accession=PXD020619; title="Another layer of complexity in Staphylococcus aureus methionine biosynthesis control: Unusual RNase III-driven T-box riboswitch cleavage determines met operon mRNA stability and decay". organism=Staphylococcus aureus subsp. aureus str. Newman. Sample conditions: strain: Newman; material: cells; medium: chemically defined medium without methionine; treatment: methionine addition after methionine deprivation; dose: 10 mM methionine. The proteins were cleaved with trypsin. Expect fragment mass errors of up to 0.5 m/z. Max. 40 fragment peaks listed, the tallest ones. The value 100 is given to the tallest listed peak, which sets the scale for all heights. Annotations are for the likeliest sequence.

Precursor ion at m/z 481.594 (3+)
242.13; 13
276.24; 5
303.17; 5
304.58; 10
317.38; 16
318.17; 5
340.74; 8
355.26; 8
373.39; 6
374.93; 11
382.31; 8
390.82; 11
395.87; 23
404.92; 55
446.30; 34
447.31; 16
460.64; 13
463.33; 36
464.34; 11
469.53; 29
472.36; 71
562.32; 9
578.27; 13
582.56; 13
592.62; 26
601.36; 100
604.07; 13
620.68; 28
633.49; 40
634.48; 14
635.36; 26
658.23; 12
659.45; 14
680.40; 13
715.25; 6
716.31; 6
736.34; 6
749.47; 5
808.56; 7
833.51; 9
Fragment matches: 578.27 -> y5 | 635.36 -> y6 | 382.31 -> y7 2+ | 601.36 -> y11 2+ | 242.13 -> b2 | 680.40 -> b6 | 340.74 -> b6 2+ | 808.56 -> b7 | 404.92 -> b7 2+ | 620.68 -> b11 2+ | 373.39 -> y7-H2O 2+ | 395.87 -> b7-H2O 2+
Ranking: {"LKPILDQGMENGK": "99%"}
PTMs: none; Formula: C62H107N17O20S; Calculated mass: 1441.7599 Da; Bond coverage: 5 of 12; Taxon: Staphylococcus aureus; Neutral mass: 1441.760 Da; Stretches of unproven order: L1-K2, P3-D6, M9-N11, G12-K13